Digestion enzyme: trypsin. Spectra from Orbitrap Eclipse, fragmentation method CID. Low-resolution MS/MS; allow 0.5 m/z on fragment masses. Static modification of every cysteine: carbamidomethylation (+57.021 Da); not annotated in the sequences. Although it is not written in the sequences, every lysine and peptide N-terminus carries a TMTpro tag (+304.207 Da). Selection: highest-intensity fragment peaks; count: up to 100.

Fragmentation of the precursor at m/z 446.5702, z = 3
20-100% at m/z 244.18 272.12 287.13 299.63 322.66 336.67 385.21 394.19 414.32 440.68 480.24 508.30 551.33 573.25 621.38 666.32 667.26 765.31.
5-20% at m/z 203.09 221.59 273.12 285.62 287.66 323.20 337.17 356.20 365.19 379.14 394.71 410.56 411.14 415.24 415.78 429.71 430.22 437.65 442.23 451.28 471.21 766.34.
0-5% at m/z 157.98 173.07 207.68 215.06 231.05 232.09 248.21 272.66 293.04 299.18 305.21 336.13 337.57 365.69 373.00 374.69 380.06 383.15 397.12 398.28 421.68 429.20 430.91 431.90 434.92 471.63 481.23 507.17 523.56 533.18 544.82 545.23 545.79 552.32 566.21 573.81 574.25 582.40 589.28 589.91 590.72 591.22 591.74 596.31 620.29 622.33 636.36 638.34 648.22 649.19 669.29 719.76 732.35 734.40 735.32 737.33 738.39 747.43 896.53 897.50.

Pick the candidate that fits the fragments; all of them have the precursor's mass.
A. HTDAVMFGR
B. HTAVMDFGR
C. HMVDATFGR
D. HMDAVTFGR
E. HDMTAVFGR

Option C, HMVDATFGR. Count of matched b and y ions: 12 for A, 9 for B, 16 for C, 13 for D and 9 for E.

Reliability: very high
Fragment assignments:
b1++ 221.59
b2++ 287.13
b3++ 336.67
y3 379.14
y3 isotope 380.06
y7++ 383.15
b4-H2O++ 385.21
b4++ 394.19
a1 414.32
b5++ 429.71
p-H2O+++ 440.68
b1 442.23
b6-H2O++ 471.21
y4 480.24
y4 isotope 481.23
y5 551.33
y5 isotope 552.32
b2 573.25
y6 666.32
y6 isotope 667.26
y7 765.31
y7 isotope 766.34